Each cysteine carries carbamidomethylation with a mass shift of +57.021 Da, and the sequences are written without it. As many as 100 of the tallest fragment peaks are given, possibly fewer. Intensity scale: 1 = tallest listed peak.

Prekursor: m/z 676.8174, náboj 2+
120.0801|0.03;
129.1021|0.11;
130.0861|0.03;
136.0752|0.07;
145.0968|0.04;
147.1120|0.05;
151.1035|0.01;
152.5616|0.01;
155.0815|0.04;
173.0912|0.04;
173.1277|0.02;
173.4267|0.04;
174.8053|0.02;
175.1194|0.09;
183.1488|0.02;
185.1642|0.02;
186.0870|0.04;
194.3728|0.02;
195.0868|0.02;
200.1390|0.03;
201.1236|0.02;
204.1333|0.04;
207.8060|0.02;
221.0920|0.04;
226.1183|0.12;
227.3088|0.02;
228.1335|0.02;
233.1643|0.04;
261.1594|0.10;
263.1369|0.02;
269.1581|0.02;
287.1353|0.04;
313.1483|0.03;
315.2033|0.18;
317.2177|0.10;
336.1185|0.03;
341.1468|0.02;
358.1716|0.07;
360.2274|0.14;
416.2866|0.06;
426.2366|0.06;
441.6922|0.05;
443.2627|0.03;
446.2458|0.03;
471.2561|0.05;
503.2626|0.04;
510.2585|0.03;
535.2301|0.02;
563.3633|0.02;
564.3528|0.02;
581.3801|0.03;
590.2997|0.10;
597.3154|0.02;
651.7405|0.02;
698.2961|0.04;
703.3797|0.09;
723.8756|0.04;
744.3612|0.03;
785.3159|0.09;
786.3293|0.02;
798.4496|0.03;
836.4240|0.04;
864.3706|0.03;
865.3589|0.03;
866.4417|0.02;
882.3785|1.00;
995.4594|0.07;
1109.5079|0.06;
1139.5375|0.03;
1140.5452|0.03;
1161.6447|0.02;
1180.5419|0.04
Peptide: ATANLPSYNMDR [high]
PTMs: none
Chemical formula: C56H89N17O20S
Error: +0.9 ppm
Matched intensity: 52%
Cleavages seen: 8 of 11
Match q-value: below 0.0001
Protein match: Ubiquitin-associated domain-containing protein 1 (UBAC1, Q9BSL1)
Species: Homo sapiens
Order not fixed by the main ion series: A1-T2, N9-D11
Matched peaks: 136.0752 immonium Y, 145.0968 a2, 155.0815 b2-H2O, 173.0912 b2, 175.1194 y1, 186.0870 int AN, 200.1390 int NL-CO, 226.1183 b3-H2O, 228.1335 int NL, 287.1353 int TAN, 341.1468 b4-NH3, 358.1716 b4, 441.6922 y7 2+, 443.2627 a5, 471.2561 b5, 535.2301 y4, 698.2961 y5, 785.3159 y6, 864.3706 y7-H2O, 865.3589 y7-NH3, 882.3785 y7, 995.4594 y8, 1109.5079 y9, 1180.5419 y10
Likely also present: KVKPQPPLSDAYLSGMPAK, 3+, precursor 676.37. Ions: 147.1120 y1, 315.2033 y3, 446.2458 y4, 503.2626 y5, 581.3801 b5, 590.2997 y6, 703.3797 y7, 866.4417 y8, 1139.5375 y11

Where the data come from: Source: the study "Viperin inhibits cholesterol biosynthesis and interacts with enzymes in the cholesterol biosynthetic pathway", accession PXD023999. The sample was obtained from Homo sapiens. The study asks how the antiviral protein viperin affects cholesterol biosynthesis and which proteins it binds. FLAG-tagged viperin or empty vector was expressed in HEK293T cells, and anti-FLAG immunoprecipitates were analysed by label-free proteomics in triplicate to define the viperin interactome. Recorded for this sample: strain: HEK293T; material: cells; genotype: 3x-FLAG-viperin overexpression; treatment: anti-FLAG pull-down; extract: anti-FLAG immunoprecipitation. Proteins were subjected to digestion with trypsin. How were the spectra acquired? On Orbitrap Fusion, using HCD.